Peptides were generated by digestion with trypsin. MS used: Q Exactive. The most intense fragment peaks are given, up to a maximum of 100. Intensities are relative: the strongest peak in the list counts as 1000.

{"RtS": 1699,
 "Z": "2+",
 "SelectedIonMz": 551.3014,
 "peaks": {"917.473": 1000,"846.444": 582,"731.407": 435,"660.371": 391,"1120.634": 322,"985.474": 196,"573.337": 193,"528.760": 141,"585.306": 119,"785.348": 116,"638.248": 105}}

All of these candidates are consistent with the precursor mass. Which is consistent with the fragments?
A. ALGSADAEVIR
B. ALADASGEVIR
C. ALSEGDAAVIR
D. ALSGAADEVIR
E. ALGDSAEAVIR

The answer is B. Matching the b and y ions to the spectrum gives 1 for A, 5 for B, 1 for C, 1 for D and 1 for E.

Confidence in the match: very high
Fragment ions: 573.337 (y5), 660.371 (y6), 731.407 (y7), 846.444 (y8), 917.473 (y9)